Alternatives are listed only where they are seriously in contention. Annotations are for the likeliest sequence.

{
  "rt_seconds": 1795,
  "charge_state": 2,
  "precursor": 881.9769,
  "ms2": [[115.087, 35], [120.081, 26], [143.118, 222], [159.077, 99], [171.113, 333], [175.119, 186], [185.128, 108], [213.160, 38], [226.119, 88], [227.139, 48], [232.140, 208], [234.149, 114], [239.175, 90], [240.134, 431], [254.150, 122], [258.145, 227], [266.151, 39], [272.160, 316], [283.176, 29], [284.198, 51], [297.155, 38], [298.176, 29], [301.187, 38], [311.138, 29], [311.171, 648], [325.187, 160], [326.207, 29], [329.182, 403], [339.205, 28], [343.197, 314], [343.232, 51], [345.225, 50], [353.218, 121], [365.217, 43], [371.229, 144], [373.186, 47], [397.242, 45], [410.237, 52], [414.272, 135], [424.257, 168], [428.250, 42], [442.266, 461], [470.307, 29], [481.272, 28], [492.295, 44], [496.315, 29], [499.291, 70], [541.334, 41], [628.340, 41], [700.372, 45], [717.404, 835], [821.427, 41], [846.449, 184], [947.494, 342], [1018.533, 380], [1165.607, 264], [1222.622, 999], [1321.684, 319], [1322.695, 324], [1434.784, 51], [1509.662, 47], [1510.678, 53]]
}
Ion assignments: 175.119 -> y(1)+ | 232.140 -> y(2)+ | 345.225 -> y(3)+ | 492.295 -> y(4)+ | 717.404 -> y(6)+ | 846.449 -> y(7)+ | 947.494 -> y(8)+ | 1018.533 -> y(9)+ | 1165.607 -> y(10)+ | 1222.622 -> y(11)+ | 1321.684 -> y(12)+ | 1434.784 -> y(13)+ | 171.113 -> b(2)+ | 258.145 -> b(3)+ | 329.182 -> b(4)+ | 442.266 -> b(5)+ | 541.334 -> b(6)+ | 700.372 -> y(6)-NH3+ | 240.134 -> b(3)-H2O+ | 311.171 -> b(4)-H2O+ | 424.257 -> b(5)-H2O+ | 143.118 -> a(2)+ | 301.187 -> a(4)+ | 414.272 -> a(5)+ | 159.077 -> internal SA | 185.128 -> internal AL | 213.160 -> internal LV | 226.119 -> internal PQ | 254.150 -> internal SAL-H2O | 272.160 -> internal SAL | 284.198 -> internal ALV | 371.229 -> internal VSAL | 373.186 -> internal PQF | 120.081 -> imm(F) | 1322.695 -> y(12)+ M+1
Assignment: AVSALVGFATEPQFLGR - confident, 99%
Mass error: -1.2 ppm; Share of listed intensity explained: 83%; Cleavages seen: 14 of 16; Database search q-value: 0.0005; Protein: Talin rod domain-containing protein 1 (TLNRD1, Q9H1K6); Residues: 257-273; Organism: Homo sapiens; Precursor neutral mass: 1761.939 Da

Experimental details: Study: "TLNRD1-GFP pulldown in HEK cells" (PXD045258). The sample was obtained from Homo sapiens. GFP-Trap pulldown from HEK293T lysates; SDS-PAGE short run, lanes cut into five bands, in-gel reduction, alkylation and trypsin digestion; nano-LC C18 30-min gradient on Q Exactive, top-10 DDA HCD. Experimental condition: strain: HEK293T; material: cell lysate; genotype: transient expression of GFP-TLNRD1; treatment: GFP-TLNRD1 bait; medium: DMEM with 10% fetal bovine serum; extract: GFP-Trap pulldown. Protein digestion was performed with trypsin. Fragmentation was carried out by HCD, with Orbitrap Fusion Lumos as the instrument.